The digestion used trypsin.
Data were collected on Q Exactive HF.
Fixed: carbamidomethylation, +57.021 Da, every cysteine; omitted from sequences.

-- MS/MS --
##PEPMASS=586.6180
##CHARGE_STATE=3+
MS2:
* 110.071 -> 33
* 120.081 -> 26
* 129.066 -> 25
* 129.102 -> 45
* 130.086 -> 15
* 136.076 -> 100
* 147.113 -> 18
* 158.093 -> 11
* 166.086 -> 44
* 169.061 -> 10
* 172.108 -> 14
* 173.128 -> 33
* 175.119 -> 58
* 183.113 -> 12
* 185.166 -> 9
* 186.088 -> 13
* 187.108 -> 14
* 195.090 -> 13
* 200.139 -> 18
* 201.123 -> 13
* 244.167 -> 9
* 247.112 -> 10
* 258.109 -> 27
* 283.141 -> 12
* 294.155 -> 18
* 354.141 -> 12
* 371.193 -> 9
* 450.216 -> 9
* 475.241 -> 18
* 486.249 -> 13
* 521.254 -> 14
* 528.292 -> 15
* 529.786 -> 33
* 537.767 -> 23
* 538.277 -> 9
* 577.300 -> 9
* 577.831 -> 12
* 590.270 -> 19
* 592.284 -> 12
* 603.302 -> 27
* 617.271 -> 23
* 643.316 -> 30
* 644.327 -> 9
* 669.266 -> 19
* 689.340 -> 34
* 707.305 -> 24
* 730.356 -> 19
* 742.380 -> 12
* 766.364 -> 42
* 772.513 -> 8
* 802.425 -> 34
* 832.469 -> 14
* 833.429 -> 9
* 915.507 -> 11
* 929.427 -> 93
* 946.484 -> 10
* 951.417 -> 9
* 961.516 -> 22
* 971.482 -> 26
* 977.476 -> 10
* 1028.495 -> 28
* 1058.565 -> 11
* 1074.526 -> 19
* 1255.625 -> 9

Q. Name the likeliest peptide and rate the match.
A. VM[Oxidation]QQNLVYYQYHR, probability 0.99

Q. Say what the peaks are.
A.
* 110.071 = imm H
* 136.076 = imm Y
* 158.093 = y1-NH3
* 175.119 = y1
* 183.113 = b2-CH4SO
* 247.112 = b2
* 475.241 = y3
* 603.302 = y4
* 617.271 = b5
* 730.356 = b6
* 766.364 = y5
* 929.427 = y6
* 1028.495 = y7
* 1255.625 = y9

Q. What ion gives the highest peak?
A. m/z 136.076: imm Y, the immonium ion of tyrosine.

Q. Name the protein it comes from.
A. Cartilage-associated protein (CRTAP, O75718), residues 330 to 342.